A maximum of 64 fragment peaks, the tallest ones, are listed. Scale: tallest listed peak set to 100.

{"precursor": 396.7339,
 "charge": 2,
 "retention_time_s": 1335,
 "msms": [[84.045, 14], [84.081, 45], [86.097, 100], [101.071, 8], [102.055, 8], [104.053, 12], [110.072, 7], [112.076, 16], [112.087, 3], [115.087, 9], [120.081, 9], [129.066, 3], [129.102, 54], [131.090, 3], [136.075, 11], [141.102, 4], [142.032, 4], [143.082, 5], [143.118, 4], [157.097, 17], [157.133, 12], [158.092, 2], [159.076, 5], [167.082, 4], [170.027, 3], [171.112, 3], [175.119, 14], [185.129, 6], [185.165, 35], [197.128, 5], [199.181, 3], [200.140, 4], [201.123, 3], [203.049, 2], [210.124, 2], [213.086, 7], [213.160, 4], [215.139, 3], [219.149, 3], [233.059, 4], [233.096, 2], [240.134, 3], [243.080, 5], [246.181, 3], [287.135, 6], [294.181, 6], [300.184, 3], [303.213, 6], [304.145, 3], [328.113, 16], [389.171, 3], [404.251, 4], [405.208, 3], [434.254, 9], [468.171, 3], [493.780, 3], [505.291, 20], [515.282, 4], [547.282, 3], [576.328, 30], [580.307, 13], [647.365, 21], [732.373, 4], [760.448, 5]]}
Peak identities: 294.18 is y2+ +FK | 240.13 is y4++ +GQ | 580.31 is y5+ +T | 213.16 is b2+ +LV | 129.10 is y1-H2O+ | 405.21 is y3-NH3+ | 185.17 is a2+ | 287.14 is int. TGQ | 84.05 is Imm-Q-NH3 | 84.08 is Imm-K-NH3 | 86.10 is Imm-L/I | 101.07 is Imm-Q | 120.08 is Imm-F
Top candidate: LVTGQFK (confidence 80%)

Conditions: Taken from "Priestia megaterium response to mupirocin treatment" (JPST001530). Taxonomy: Priestia megaterium NBRC 15308 = ATCC 14581. The sample: strain: NBRC 15308 (ATCC 14581). For digestion, trypsin was used. Spectra were acquired on Q Exactive.